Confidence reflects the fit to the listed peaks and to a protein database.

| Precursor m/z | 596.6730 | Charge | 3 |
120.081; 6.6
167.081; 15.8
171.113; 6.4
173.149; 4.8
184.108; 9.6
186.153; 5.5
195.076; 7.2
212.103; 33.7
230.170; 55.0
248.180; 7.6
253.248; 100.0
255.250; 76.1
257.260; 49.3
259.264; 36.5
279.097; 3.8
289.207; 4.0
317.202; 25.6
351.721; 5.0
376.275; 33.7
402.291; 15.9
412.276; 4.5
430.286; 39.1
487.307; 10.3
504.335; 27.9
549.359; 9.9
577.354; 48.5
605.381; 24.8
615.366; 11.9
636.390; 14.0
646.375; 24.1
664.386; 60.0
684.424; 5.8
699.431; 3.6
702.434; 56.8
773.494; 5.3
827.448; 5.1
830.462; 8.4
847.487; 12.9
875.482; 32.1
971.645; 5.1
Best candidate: (tmt)-SIFSPNPNPTQK(tmt)
Match confidence: high, 99%
Elemental formula: C75[13C]8H132N18[15N]2O23; Theoretical neutral mass: 1786.9983 Da; Explained intensity: 61%; Bond coverage: 9 of 11; Species: Pisum sativum; Measured neutral mass: 1786.997 Da; Peptide ends: one end was not made by the enzyme
Peak labels:
664.39  b4+
702.43  y4+
230.17  whole tag
577.35  b3+
430.29  b2+
376.28  y1+
212.10  PN internal
875.48  b6+
504.34  y2+
317.20  b1+
605.38  y3+
646.38  b4-H2O+
402.29  a2+
636.39  a4+
847.49  a6+
487.31  y2-NH3+
549.36  a3+
184.11  PN-CO internal
120.08  imm. F
684.42  y4-H2O+
351.72  y4++
412.28  b2-H2O+
289.21  a1+

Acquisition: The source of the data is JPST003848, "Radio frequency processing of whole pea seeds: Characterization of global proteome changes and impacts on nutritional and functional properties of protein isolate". Organism: Lathyrus oleraceus subsp. oleraceus. The protease here was trypsin. The experiment used Q Exactive as its mass spectrometer.